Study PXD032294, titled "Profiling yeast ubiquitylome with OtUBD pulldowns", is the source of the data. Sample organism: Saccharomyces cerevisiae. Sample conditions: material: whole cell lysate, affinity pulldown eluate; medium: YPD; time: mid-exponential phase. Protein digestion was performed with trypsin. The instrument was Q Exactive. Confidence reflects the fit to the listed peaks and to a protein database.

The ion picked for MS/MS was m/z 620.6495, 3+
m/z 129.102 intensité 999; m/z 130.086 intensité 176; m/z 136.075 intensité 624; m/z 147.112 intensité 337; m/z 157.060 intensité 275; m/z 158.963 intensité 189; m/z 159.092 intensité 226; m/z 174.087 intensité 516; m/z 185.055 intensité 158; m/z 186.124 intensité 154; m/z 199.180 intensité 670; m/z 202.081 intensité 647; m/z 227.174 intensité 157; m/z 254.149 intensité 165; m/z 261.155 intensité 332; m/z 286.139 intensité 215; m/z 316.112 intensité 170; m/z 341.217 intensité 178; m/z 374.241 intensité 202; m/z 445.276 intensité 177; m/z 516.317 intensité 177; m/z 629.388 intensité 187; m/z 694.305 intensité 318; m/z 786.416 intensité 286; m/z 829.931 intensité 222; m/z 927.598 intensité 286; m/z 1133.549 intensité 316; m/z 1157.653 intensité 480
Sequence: NSSGEEVDDGLKLAALNK 0.99
Formula: C77H130N22O31 | Precursor error: -0.3 ppm | Explained intensity: 61% | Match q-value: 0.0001
Identified fragments: y1-18 = 129.102 | b2 = 202.081 | a2 = 174.087 | y11 = 1157.653 | y1 = 147.112 | y2 = 261.155 | y15^2 = 786.416 | y9 = 927.598 | y16^2 = 829.931 | int. DGL = 286.139 | y3 = 374.241 | y4 = 445.276 | y5 = 516.317 | y1-17 = 130.086 | int. GEE = 316.112 | b2-17 = 185.055